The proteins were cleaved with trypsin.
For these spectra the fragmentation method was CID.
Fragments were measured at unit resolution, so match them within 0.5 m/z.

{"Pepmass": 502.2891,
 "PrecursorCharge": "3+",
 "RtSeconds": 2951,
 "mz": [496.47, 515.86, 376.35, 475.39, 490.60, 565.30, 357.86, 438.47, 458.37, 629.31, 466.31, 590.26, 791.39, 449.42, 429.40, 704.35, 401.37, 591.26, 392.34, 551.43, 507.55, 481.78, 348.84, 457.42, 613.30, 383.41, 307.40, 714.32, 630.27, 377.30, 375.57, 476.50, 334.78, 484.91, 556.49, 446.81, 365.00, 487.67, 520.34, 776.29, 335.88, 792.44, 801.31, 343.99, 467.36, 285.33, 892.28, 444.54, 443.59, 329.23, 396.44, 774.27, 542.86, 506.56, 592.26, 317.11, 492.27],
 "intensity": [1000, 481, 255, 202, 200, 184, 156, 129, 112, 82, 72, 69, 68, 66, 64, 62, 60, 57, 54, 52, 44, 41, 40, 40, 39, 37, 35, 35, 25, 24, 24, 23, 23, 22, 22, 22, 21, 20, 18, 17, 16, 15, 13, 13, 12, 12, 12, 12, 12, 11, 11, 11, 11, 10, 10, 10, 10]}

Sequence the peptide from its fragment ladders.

For the precursor at m/z 502.2891 in charge state 3+, the neutral mass is 1503.845 Da.

Reading from the C-terminal end, the y series starts at water plus a proton (19.018):
y1 376.35: +357.33 = K(+229.16)
y2 475.39: +99.04 = V
y3 590.26: +114.87 = D
y4 704.35: +114.09 = N
y5 791.39: +87.04 = S
From the final y ion to the whole peptide (MH+): 713.46 = an unassigned stretch

We read the b series from the N-terminus, starting from a proton (1.007):
b2 466.31: +465.30 = a gap that could be H + V, after taking off the terminal +229.16
b3 613.30: +146.99 = F
b4 714.32: +101.02 = T

Reading, N- to C-terminus: [465.30]FTSNDVK[TMT6plex] (unresolved stretches are given as masses).

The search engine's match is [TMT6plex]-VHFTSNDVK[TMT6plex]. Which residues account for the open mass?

465.30: [TMT6plex]-VH, 465.290 by calculation
The peptide's calculated mass is 1503.845 Da.

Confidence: 0.99
What each peak is: 376.35 = y(1), 475.39 = y(2), 590.26 = y(3), 704.35 = y(4), 791.39 = y(5), 446.81 = y(6)^2+, 466.31 = b(2), 613.30 = b(3), 714.32 = b(4), 357.86 = b(4)^2+, 401.37 = b(5)^2+, 458.37 = b(6)^2+, 515.86 = b(7)^2+, 565.30 = b(8)^2+, 496.47 = precursor-H2O^3+, 377.30 = y(1) 13C, 467.36 = b(2) 13C, 476.50 = y(2) 13C, 792.44 = y(5) 13C